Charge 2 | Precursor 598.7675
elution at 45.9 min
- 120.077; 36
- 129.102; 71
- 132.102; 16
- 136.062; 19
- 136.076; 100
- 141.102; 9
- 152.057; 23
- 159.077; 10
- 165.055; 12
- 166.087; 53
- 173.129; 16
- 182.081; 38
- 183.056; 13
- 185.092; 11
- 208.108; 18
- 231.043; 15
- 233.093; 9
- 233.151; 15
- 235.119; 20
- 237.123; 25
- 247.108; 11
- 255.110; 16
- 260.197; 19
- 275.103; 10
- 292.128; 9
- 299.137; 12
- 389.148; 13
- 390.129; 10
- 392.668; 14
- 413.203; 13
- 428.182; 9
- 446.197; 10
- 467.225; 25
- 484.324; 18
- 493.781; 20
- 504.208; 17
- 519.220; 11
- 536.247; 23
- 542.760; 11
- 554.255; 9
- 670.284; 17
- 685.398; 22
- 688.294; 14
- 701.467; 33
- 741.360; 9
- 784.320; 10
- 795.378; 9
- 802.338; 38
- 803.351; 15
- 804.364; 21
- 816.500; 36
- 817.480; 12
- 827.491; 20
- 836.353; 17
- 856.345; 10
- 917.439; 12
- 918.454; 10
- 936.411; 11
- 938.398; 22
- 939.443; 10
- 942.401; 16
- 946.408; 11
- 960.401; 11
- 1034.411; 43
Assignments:
ion	m/z
y1	166.09
y2	237.12
b2	292.13
b4	504.21
b6	688.29
b7	802.34
b9	960.40
b2-NH3	275.10
b3-H2O	389.15
b3-NH3	390.13
b6-H2O	670.28
b7-H2O	784.32
b8-NH3	856.35
b9-H2O	942.40
internal PSN	299.14
internal PPSNA	467.23
internal PPSNAS	554.26
imm(Y)	136.08
Interpretation: QYDPPSNASAF
Certainty: 99%
Mods: none
Formula: C53H73N13O19
Theoretical neutral mass: 1195.5146 Da
Intensity explained: 32%
Backbone bonds with an ion: 6 of 10
Protein: ATP-dependent RNA helicase DDX55 (DDX55, Q8NHQ9)
Residues: 342-352
Species: Homo sapiens
Order not fixed by the main ion series: Q1-Y2, D3-P4, P5-S6, A8-S9

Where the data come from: The sample was taken from Homo sapiens. The spectra come from peptides that were not subjected to protease digestion. Data acquired on Q Exactive.